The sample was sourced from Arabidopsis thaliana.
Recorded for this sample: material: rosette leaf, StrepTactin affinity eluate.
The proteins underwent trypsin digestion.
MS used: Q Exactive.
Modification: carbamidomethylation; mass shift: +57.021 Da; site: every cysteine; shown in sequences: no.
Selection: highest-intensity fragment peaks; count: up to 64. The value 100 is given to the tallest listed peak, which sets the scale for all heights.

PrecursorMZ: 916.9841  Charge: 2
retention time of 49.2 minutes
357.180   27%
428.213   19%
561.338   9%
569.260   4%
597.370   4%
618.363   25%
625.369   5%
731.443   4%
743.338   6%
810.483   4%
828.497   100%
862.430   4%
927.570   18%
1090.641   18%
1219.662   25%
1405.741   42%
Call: DIQAWEYVPLGPFLGK
How sure: firm, 99%
Modifications: none
Chemical formula: C89H129N19O23
Calculated mass: 1831.9509 Da
Matched intensity: 95%
Bonds covered: 9 of 15
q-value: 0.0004
Neutral mass: 1831.954 Da
Residues the ladder does not order: D1-Q3, P12-K16
Peak identities:
561.338: y5
618.363: y6 +G
731.443: y7 +L
828.497: y8 +P
927.570: y9 +V
1090.641: y10 +Y
1219.662: y11 +E
1405.741: y12 +W
357.180: b3 +DIQ
428.213: b4 +A
743.338: b6 +WE
625.369: internal PLGPFL